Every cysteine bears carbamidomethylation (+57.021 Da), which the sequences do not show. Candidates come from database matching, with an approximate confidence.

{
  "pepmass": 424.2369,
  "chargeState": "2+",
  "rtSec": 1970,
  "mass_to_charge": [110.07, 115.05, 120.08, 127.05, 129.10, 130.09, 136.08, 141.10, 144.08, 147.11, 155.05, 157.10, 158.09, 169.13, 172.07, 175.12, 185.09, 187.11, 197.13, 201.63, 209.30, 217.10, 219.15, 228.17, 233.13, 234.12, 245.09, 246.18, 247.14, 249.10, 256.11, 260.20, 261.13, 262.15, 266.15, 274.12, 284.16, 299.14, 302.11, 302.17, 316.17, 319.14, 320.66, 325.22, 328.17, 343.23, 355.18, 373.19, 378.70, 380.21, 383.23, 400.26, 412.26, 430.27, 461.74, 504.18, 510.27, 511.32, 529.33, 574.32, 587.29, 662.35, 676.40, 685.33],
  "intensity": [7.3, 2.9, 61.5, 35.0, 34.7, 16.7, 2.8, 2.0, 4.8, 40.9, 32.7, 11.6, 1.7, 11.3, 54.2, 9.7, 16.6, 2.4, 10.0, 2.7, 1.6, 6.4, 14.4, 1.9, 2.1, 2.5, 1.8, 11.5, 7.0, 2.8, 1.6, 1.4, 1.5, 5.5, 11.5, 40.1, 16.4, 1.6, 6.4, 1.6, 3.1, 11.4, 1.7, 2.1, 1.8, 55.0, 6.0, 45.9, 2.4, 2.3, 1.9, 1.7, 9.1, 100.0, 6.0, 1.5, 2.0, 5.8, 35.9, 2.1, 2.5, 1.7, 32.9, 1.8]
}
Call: GNFVSPVK
Confidence: 99%
Modifications: none; Formula: C39H62N10O11; Calculated monoisotopic mass: 846.4600 Da; Cleavages seen: 6 of 7; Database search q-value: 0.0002; Protein: Pro-cathepsin H (CTSH, P09668); Observed mass: 846.459 Da
Annotation: immonium F (120.08); y1-H2O (129.10); y1-NH3 (130.09); a2 (144.08); y1 (147.11); b2-NH3 (155.05); int. SP-CO (157.10); int. PV-CO (169.13); b2 (172.07); int. SP (185.09); int. VS (187.11); int. PV (197.13); int. FV-CO (219.15); y2-H2O (228.17); y2 (246.18); int. FV (247.14); int. VSP-H2O (266.15); int. VSP (284.16); b3-NH3 (302.11); b3 (319.14); y3-H2O (325.22); y3 (343.23); int. VSPV (383.23); y4-H2O (412.26); y4 (430.27); y5-H2O (511.32); y5 (529.33); y6 (676.40)

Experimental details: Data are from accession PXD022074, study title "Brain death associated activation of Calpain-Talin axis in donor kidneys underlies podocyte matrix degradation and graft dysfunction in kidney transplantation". The sample analysed here came from Homo sapiens. Recorded for this sample: run type: fraction series; material: kidney cortex biopsy, pooled; fraction: gel slice 19. Proteins were subjected to digestion with trypsin. MS used: Q Exactive HF.